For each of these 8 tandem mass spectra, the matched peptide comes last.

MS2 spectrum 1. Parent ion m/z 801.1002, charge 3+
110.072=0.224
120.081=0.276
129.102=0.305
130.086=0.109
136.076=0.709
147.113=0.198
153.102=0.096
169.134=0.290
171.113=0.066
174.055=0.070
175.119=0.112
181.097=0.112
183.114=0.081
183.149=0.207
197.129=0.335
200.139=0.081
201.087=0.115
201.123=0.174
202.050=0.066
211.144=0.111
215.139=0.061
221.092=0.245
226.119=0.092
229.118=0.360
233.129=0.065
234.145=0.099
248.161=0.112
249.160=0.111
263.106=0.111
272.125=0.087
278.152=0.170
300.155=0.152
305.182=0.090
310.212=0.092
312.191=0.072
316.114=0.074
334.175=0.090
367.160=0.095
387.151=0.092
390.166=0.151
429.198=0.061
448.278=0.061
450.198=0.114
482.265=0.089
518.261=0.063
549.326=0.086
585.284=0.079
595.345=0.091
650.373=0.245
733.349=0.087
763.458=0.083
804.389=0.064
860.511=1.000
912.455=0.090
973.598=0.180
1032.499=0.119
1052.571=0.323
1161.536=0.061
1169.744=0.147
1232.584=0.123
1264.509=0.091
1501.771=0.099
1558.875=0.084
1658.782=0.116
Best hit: IDAEATNKPYEPVLPITTSITK (almost certain)
Peak labels:
y_8+: 860.511
immonium Y: 136.076
b_2+: 229.118
y_1-H2O+: 129.102
y_6+: 650.373
y_1+: 147.113
y_9+: 973.598
a_2+: 201.123
b_3+: 300.155
internal-PYE: 390.166
b_11+: 1232.584
y_2+: 248.161
y_1-NH3+: 130.086
internal-DAEA: 387.151
internal-PVL: 310.212
internal-AEA: 272.125
y_5+: 549.326
y_14+: 1558.875
y_7+: 763.458
internal-DAE: 316.114
internal-PIT: 312.191
internal-KPYE: 518.261
b_4+: 429.198
y_4+: 448.278

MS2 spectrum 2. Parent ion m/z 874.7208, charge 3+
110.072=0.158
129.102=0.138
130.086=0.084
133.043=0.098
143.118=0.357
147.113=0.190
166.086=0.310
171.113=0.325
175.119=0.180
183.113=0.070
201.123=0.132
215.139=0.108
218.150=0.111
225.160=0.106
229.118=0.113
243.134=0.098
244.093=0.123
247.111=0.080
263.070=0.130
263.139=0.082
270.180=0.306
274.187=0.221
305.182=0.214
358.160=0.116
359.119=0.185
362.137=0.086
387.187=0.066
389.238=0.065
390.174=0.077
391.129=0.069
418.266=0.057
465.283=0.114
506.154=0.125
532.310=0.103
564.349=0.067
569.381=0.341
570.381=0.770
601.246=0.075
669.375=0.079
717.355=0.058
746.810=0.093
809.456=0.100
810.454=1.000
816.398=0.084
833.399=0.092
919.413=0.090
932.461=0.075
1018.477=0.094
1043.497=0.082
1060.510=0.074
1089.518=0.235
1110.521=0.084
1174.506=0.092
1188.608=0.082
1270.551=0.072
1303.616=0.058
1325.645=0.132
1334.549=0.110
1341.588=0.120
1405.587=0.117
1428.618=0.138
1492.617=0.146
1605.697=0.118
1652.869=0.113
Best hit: GLVM[Oxidation]DQDLEISAC[Carbamidomethyl]NEDM[Oxidation]HNLSAK (almost certain)
Peak labels:
a_2+: 143.118
b_2+: 171.113
b_3+: 270.180
y_3+: 305.182
y_1+: 147.113
internal-DQD: 359.119
immonium H: 110.072
y_13+: 1492.617
y_1-H2O+: 129.102
y_13-CH4SO+: 1428.618
y_2-NH3+: 201.123
internal-M[Oxidation]DQD: 506.154
y_12-CH4SO+: 1341.588
y_14+: 1605.697
y_12+: 1405.587
internal-DLE: 358.160
y_2+: 218.150
y_11+: 1334.549
y_5+: 532.310
immonium C(cam): 133.043
y_13++: 746.810
y_10+: 1174.506
internal-VM[Oxidation]D: 362.137
y_7+: 816.398
y_1-NH3+: 130.086
y_10-CH4SO+: 1110.521
y_6+: 669.375
y_11-CH4SO+: 1270.551
internal-M[Oxidation]DQ: 391.129
y_4+: 418.266

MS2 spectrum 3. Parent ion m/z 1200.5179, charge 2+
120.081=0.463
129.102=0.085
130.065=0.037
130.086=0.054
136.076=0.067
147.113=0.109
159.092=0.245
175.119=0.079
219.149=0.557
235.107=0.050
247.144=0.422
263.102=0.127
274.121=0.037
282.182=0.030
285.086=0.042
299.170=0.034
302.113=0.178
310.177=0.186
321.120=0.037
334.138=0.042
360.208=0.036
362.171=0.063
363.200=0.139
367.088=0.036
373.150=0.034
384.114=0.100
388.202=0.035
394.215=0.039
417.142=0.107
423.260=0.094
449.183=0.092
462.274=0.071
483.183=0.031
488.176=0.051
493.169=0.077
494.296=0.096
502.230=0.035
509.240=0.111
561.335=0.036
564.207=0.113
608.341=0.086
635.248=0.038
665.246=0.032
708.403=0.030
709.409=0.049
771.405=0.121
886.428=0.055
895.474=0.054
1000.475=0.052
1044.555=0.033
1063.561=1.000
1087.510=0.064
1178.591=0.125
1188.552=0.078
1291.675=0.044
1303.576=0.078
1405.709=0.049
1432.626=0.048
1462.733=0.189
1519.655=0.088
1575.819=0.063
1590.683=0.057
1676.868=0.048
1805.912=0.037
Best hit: FVFDWDASEDTSNDYNALYK (almost certain)
Peak labels:
a_2+: 219.149
immonium F: 120.081
b_2+: 247.144
immonium W: 159.092
y_2+: 310.177
internal-DW: 302.113
internal-FD: 263.102
y_6+: 771.405
internal-FDWD: 564.207
b_4+: 509.240
y_1+: 147.113
internal-DWD: 417.142
y_4+: 494.296
y_3+: 423.260
internal-FDW: 449.183
y_13+: 1519.655
y_5+: 608.341
y_1-H2O+: 129.102
y_10+: 1188.552
y_11+: 1303.576
immonium Y: 136.076
y_9+: 1087.510
internal-VFD: 362.171
y_14+: 1590.683
y_7+: 886.428
y_1-NH3+: 130.086
y_8+: 1000.475
internal-DWDA: 488.176
internal-FD-CO: 235.107
y_12+: 1432.626
b_3+: 394.215
internal-DW-CO: 274.121
internal-WDA: 373.150
internal-NAL: 299.170

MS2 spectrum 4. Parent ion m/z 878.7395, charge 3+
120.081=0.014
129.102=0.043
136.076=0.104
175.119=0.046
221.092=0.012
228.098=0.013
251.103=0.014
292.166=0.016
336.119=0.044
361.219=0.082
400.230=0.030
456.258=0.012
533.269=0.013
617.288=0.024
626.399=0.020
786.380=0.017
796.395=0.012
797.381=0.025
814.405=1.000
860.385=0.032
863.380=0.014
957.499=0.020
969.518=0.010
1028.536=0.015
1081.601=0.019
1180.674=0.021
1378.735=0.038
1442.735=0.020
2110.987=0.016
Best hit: YGDYDESAYKPGM[Oxidation]LASEDLLPQR (highly likely)
Peak labels:
immonium Y: 136.076
y_1+: 175.119
b_3+: 336.119
y_13-CH4SO+: 1378.735
y_3+: 400.230
y_8+: 957.499
y_13+: 1442.735
y_5+: 626.399
y_9+: 1028.536
b_2+: 221.092

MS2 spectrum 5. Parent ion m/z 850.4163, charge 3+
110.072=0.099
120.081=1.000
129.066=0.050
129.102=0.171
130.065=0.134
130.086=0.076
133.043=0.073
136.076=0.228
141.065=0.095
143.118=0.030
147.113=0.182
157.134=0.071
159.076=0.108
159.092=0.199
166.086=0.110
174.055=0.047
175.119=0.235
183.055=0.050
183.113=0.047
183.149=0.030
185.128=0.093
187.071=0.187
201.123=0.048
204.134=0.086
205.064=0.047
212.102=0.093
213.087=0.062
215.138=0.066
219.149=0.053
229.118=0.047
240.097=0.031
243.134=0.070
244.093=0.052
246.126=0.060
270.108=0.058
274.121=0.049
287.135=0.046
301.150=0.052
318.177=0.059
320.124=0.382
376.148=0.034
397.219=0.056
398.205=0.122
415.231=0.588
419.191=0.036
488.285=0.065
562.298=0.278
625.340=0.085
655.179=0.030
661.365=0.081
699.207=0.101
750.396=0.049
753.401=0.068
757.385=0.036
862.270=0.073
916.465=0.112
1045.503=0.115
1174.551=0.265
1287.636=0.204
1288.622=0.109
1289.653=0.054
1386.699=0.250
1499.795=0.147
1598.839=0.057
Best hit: DGFVM[Oxidation]GEGAAVLVLEEYQHALER (almost certain)
Peak labels:
immonium F: 120.081
b_3+: 320.124
y_9+: 1174.551
y_11+: 1386.699
y_1+: 175.119
immonium Y: 136.076
y_10+: 1287.636
internal-GE: 187.071
y_12+: 1499.795
y_8+: 1045.503
y_7+: 916.465
internal-GE-CO: 159.076
immonium H: 110.072
internal-AL: 185.128
y_5+: 625.340
internal-AL-CO: 157.134
internal-LE: 243.134
y_6+: 753.401
internal-LE-CO: 215.138
y_4+: 488.285
y_13+: 1598.839
internal-GEG: 244.093
internal-GA: 129.066
y_12++: 750.396
internal-M[Oxidation]G: 205.064
y_2-NH3+: 287.135
b_4+: 419.191

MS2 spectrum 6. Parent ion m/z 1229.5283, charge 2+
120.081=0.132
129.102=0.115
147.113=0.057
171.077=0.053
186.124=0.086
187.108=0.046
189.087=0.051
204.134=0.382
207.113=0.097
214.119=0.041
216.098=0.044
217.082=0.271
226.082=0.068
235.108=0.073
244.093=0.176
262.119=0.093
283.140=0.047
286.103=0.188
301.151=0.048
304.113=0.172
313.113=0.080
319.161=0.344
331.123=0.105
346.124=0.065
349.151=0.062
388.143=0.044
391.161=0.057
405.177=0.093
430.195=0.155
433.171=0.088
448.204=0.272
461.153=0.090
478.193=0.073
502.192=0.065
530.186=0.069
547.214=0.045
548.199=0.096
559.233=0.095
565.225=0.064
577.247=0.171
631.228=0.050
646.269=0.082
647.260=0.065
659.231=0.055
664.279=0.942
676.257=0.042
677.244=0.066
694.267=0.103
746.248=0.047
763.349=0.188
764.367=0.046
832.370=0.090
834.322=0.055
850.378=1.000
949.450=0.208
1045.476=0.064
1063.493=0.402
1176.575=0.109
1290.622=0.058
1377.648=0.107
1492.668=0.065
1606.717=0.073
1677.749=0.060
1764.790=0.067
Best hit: TDSFNESANDSNINVSVSEEDGK (almost certain)
Peak labels:
y_8+: 850.378
y_6+: 664.279
y_10+: 1063.493
y_2+: 204.134
y_3+: 319.161
y_4+: 448.204
b_2+: 217.082
y_9+: 949.450
b_3-H2O+: 286.103
y_7+: 763.349
internal-NE: 244.093
b_3+: 304.113
y_5+: 577.247
y_4-H2O+: 430.195
immonium F: 120.081
y_1-H2O+: 129.102
y_11+: 1176.575
y_13+: 1377.648
internal-NES: 331.123
b_6+: 694.267
internal-SF-CO: 207.113
b_5-NH3+: 548.199
y_5-H2O+: 559.233
internal-FN: 262.119
internal-SEED: 461.153
y_8-H2O+: 832.370
b_4-H2O+: 433.171
y_2-H2O+: 186.124
y_6-H2O+: 646.269
internal-NES-H2O: 313.113
y_15+: 1606.717
internal-SFNE: 478.193
internal-SF: 235.108
internal-NE-H2O: 226.082
y_17+: 1764.790
b_6-NH3+: 677.244
y_14+: 1492.668
internal-SEE: 346.124
y_10-H2O+: 1045.476
b_5+: 565.225
internal-SFN: 349.151
y_16+: 1677.749
y_12+: 1290.622
internal-FNE: 391.161
y_1+: 147.113
b_8-H2O+: 834.322
a_2+: 189.087
y_3-H2O+: 301.151
y_2-NH3+: 187.108
b_5-H2O+: 547.214
internal-NE-CO: 216.098
b_6-H2O+: 676.257
internal-NV: 214.119

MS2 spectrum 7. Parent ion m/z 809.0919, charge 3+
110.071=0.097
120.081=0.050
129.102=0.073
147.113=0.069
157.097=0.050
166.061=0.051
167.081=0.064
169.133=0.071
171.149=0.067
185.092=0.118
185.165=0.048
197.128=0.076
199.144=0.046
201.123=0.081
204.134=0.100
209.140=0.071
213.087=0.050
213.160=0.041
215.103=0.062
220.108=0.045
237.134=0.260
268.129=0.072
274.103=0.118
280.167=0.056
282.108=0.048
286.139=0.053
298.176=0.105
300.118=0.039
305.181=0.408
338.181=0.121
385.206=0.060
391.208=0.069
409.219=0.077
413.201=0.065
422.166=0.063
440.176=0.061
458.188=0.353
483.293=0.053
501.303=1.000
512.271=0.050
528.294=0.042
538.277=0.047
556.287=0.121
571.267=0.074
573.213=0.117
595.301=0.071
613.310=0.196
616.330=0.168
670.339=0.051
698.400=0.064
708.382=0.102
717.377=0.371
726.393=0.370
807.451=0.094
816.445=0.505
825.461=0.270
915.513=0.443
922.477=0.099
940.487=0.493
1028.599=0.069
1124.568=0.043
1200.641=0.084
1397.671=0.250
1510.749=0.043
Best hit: VHTAFGIVDPSTGDIVVTDPVTGK (almost certain)
Peak labels:
y_5+: 501.303
y_8+: 816.445
b_9+: 940.487
y_9+: 915.513
y_3+: 305.181
y_7+: 717.377
b_7+: 726.393
internal-PSTGD: 458.188
b_8+: 825.461
b_2+: 237.134
b_14+: 1397.671
b_6+: 613.310
y_6+: 616.330
b_5+: 556.287
b_3+: 338.181
internal-PS: 185.092
internal-TGD: 274.103
internal-PVT: 298.176
b_7-H2O+: 708.382
y_2+: 204.134
b_9-H2O+: 922.477
immonium H: 110.071
b_8-H2O+: 807.451
y_12+: 1200.641
internal-VT: 201.123
b_4+: 409.219
internal-PV: 197.128
internal-PSTGDI: 571.267
y_1-H2O+: 129.102
internal-PST-H2O: 268.129
a_2+: 209.140
b_6-H2O+: 595.301
internal-PV-CO: 169.133
b_4-H2O+: 391.208
y_10+: 1028.599
y_1+: 147.113
internal-VV-CO: 171.149
internal-VTDP: 413.201
a_7+: 698.400
internal-PS-H2O: 167.081
internal-VD: 215.103
internal-GIVD: 385.206
internal-PVT-H2O: 280.167
y_5-H2O+: 483.293
internal-PST: 286.139
internal-PS-CO: 157.097
immonium F: 120.081
internal-DP: 213.087
internal-DPS-H2O: 282.108
internal-IV-CO: 185.165
b_5-H2O+: 538.277
internal-VV: 199.144
b_15+: 1510.749
b_11+: 1124.568
a_5+: 528.294
internal-IV: 213.160
internal-DPS: 300.118

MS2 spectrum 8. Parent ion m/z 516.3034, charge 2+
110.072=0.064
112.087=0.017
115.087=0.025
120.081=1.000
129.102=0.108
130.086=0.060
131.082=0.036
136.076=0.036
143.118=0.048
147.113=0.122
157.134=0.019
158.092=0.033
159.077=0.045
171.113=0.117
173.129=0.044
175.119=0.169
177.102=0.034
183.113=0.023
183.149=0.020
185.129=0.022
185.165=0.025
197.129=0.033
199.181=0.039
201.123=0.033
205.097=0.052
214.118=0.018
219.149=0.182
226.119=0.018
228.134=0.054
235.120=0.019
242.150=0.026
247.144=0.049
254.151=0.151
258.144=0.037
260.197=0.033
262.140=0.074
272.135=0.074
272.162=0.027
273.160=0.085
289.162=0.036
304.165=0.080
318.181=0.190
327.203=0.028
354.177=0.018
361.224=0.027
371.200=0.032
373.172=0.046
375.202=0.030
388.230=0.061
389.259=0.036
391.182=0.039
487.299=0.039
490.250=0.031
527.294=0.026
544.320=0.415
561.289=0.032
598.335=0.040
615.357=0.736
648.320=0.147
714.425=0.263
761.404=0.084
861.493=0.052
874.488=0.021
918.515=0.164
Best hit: LGFVAGVVNR (almost certain)
Peak labels:
immonium F: 120.081
y_6+: 615.357
y_5+: 544.320
y_7+: 714.425
b_3+: 318.181
internal-FV-CO: 219.149
y_1+: 175.119
y_9+: 918.515
b_2+: 171.113
internal-GFV: 304.165
y_2-NH3+: 272.135
y_3+: 388.230
internal-VAG: 228.134
internal-GF: 205.097
y_8+: 861.493
internal-FV: 247.144
a_2+: 143.118
y_6-NH3+: 598.335
y_4+: 487.299
y_2+: 289.162
internal-GF-CO: 177.102
y_1-NH3+: 158.092
y_3-NH3+: 371.200
internal-GFVA: 375.202
internal-VAGV: 327.203
b_6-H2O+: 527.294
internal-VN: 214.118
immonium R-NH3: 112.087

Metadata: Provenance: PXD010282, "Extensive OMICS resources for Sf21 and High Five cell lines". Species listed for the study: Spodoptera frugiperda and Trichoplusia ni. The digest was prepared with trypsin. These are deconvoluted peaks, so an ion of higher charge, the precursor included, can appear at its 1+ m/z.